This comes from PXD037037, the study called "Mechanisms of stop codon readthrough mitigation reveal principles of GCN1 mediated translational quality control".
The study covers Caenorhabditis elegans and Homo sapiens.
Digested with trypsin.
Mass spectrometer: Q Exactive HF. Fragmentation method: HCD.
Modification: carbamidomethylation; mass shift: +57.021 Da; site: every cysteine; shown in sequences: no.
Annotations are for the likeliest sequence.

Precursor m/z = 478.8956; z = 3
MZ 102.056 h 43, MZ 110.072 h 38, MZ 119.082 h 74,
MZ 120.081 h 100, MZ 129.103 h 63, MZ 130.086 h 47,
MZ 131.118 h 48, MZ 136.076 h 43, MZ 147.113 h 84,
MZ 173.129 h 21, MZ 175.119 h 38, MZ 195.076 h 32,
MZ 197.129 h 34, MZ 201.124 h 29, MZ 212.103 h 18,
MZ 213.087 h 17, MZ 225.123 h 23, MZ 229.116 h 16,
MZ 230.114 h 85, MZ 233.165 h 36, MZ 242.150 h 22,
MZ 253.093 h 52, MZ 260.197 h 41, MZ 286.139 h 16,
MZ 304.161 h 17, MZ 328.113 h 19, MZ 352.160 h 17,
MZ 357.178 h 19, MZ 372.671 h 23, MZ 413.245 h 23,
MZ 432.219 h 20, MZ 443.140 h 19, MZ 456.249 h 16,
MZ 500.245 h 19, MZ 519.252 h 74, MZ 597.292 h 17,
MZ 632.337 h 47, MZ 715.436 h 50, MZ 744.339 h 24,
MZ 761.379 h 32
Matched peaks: y1 +K (147.113); y4 +HTD (500.245); y6 +PM[+15.9949] (744.339); y6^2+ (372.671); b2 +TQ (230.114); y1-H2O (129.103); y1-NH3 (130.086); b2-H2O (212.103); b2-NH3 (213.087); imm(H) (110.072); imm(F) (120.081)
Rank 1: TQIFSNPM[+15.9949]HTDK, probability 90%
Modified residues: oxidation on M8
Theoretical neutral mass: 1433.6609 Da
Mass error: +2.8 ppm
Explained intensity: 36%
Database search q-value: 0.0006
Measured neutral mass: 1433.665 Da
Order not shown by the fragments: T1-Q2, I3-N6, P7-M8, H9-D11